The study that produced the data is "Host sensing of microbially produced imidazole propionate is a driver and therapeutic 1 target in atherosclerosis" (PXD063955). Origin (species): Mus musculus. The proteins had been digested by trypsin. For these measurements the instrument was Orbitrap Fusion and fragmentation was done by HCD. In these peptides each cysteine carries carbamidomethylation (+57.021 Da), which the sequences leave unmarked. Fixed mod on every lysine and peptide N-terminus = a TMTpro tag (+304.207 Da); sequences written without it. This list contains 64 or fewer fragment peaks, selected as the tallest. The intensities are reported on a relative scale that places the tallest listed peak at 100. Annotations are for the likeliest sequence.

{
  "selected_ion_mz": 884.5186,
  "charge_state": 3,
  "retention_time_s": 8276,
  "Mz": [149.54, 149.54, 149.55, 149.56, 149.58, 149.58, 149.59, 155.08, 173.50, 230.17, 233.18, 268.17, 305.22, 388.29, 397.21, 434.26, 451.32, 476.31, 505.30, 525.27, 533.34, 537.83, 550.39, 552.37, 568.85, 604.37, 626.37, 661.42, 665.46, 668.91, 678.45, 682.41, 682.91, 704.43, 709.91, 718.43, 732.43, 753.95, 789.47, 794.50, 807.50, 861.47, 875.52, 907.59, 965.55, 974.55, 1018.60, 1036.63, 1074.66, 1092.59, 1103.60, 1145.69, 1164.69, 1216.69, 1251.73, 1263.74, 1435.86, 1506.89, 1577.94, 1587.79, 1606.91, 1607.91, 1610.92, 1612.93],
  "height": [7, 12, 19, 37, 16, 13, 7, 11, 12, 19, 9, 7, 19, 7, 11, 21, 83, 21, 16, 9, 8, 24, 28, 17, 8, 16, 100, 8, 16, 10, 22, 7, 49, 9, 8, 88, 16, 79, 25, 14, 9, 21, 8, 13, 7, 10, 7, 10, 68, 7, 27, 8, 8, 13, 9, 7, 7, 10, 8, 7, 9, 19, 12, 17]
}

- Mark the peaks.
  451.32 -> y1 +K, 550.39 -> y2 +V, 678.45 -> y3 +Q, 807.50 -> y4 +E, 1074.66 -> y7 +PGL, 537.83 -> y7++, 1145.69 -> y8 +A, 476.31 -> b3++ +KVD, 533.34 -> b4++ +N, 568.85 -> b5++ +A, 1251.73 -> b6 +D, 626.37 -> b6++, 682.91 -> b7++ +L, 1435.86 -> b8 +A, 718.43 -> b8++, 1506.89 -> b9 +A, 753.95 -> b9++, 1577.94 -> b10 +A, 789.47 -> b10++, 661.42 -> y3-NH3, 709.91 -> b8-NH3++, 155.08 -> internal-PG, 268.17 -> internal-PGL, 397.21 -> internal-PGLE, 525.27 -> internal-PGLEQ, 305.22 -> intact tag

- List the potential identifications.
  KVDNADLAAAPGLEQVK, probability 90%

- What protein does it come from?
  Protein CUSTOS (Custos, Q3UY34), residues 197 to 213 (not unique: other genes encoding it, 1).

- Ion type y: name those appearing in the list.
  y1, y2, y3, y4, y7 and y8.

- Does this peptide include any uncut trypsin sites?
  The chain stayed uncut after K1, which makes 1.

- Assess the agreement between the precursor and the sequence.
  The m/z calculates to 884.5231, so the error is -5.1 ppm.